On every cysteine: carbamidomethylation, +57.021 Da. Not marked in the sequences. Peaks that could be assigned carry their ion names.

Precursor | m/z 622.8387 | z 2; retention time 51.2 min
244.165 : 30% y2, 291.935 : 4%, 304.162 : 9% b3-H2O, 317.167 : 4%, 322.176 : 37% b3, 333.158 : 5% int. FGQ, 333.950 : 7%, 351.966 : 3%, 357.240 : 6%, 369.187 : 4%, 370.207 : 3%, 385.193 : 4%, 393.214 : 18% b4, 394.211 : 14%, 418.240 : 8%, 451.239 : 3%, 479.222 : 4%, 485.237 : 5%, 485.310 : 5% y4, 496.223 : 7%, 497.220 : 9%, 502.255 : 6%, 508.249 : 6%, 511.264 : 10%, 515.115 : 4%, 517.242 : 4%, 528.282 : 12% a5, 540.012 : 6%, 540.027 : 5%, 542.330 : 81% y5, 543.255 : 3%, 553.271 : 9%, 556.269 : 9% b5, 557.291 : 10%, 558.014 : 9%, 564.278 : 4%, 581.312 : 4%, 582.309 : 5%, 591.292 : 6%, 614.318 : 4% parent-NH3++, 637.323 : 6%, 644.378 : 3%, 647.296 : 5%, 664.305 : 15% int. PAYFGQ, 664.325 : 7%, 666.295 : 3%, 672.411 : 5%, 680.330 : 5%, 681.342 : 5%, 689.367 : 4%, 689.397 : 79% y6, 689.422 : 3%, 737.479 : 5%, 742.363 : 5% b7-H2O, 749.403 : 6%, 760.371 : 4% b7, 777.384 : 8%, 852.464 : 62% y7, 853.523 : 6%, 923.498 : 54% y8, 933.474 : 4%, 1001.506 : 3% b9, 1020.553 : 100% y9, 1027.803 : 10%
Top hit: (pyro)-QLPAYFGQLPK [confident]
PTMs: cyclisation to pyroglutamate on the N-terminus | Chemical formula: C61H89N13O15 | Species: Caulobacter vibrioides | Observed mass: 1243.663 Da | Order not shown by the fragments: Q1-L2, Q8-L9, P10-K11

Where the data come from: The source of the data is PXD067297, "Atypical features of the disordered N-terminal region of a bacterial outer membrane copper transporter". Sample: Caulobacter vibrioides NA1000. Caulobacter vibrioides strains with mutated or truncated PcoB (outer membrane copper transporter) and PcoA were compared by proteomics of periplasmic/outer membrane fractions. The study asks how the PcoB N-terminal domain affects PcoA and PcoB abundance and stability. The sample: strain: NA1000; medium: PYE. Digestion: trypsin. The mass spectrometer used for acquisition was timsTOF Pro.